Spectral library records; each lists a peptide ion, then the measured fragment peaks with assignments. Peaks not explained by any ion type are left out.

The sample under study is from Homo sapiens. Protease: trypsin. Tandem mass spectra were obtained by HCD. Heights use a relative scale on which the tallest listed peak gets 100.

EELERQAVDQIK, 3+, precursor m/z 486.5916
101.07 15 Q immonium
102.06 25 a1+
129.10 32 y1-H2O+
130.09 24 y1-NH3+
147.11 46 y1+
215.14 6 internal EL-CO
231.10 24 a2+
241.08 35 b2-H2O+
243.13 11 internal EL
244.09 29 internal DQ
259.09 11 b2+
260.20 25 y2+
286.15 7 internal ER
343.16 15 internal VDQ
354.16 12 b3-H2O+
370.24 13 y3-H2O+
371.23 16 y3-NH3+
384.19 6 b6-H2O++
388.26 17 y3+
414.21 14 internal ERQ
419.70 7 b7-H2O++
470.77 21 y8-NH3++
479.28 68 y8++
503.28 56 y4+
527.29 8 internal LERQ
534.79 16 y9-H2O++
535.29 46 y9-NH3++
543.80 97 y9++
591.83 27 y10-NH3++
600.34 100 y10++
602.35 48 y5+
639.31 24 b5-H2O+
664.86 10 y11++
673.39 19 y6+
767.37 29 b6-H2O+
838.41 21 b7-H2O+
Reliability: very high, 99%